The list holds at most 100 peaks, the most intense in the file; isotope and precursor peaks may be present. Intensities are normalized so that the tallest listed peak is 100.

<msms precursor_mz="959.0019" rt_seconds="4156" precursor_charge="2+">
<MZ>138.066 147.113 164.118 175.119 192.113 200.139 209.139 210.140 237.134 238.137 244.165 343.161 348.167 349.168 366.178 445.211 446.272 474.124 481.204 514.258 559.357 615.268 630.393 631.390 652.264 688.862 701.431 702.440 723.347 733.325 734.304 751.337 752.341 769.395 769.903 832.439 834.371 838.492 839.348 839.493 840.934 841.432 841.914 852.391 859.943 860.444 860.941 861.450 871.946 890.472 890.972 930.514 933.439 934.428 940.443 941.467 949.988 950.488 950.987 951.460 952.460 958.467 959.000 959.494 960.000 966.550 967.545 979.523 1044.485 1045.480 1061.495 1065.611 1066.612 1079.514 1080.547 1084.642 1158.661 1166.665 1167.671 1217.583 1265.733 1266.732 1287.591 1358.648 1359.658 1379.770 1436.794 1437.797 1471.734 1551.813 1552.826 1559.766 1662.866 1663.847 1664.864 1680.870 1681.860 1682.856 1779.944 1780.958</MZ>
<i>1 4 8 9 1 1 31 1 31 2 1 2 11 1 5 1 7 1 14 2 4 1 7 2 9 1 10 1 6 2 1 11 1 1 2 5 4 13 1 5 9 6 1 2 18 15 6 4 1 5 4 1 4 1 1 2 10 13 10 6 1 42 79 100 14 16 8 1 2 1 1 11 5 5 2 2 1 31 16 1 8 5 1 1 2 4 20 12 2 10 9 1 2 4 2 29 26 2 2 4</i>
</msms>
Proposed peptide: HVEDGNVTVQHAALSALR - firm
Modifications: none | Precursor error: +1.5 ppm | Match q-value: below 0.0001
Peak assignments: 175.119 = y1, 209.139 = a2, 210.140 = a2 isotope, 237.134 = b2, 238.137 = b2 isotope, 348.167 = b3-H2O, 349.168 = b3-H2O isotope, 366.178 = b3, 446.272 = y4, 481.204 = b4, 559.357 = y5, 630.393 = y6, 652.264 = b6, 701.431 = y7, 702.440 = y7 isotope, 723.347 = a7, 733.325 = b7-H2O, 734.304 = b7-NH3, 751.337 = b7, 752.341 = b7 isotope, 834.371 = b8-H2O, 838.492 = y8, 839.493 = y8 isotope, 840.934 = y16++, 841.432 = y16++ isotope, 852.391 = b8, 871.946 = b17++, 890.472 = y17++, 890.972 = y17++ isotope, 933.439 = b9-H2O, 934.428 = b9-NH3, 949.988 = precursor-H2O++, 950.488 = precursor-NH3++, 950.987 = precursor-NH3++ isotope, 951.460 = b9, 952.460 = b9 isotope, 959.000 = precursor++, 959.494 = precursor++ isotope, 960.000 = precursor++ 2nd isotope, 966.550 = y9, 967.545 = y9 isotope, 1061.495 = b10-H2O, 1065.611 = y10, 1066.612 = y10 isotope, 1079.514 = b10, 1166.665 = y11, 1167.671 = y11 isotope, 1265.733 = y12, 1266.732 = y12 isotope, 1358.648 = b13, 1359.658 = b13 isotope, 1379.770 = y13, 1436.794 = y14, 1437.797 = y14 isotope, 1471.734 = b14, 1551.813 = y15, 1552.826 = y15 isotope, 1662.866 = y16-H2O, 1663.847 = y16-NH3, 1664.864 = y16-NH3 isotope, 1680.870 = y16, 1681.860 = y16 isotope, 1682.856 = y16 2nd isotope, 1779.944 = y17, 1780.958 = y17 isotope

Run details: The sample under study is from Mus musculus. Recorded for this sample: material: whole brain; genotype: wild type (Grb2 fl/fl control). Proteolysis was carried out with trypsin. Peptides were fragmented with HCD and the spectra were recorded on Q Exactive Plus.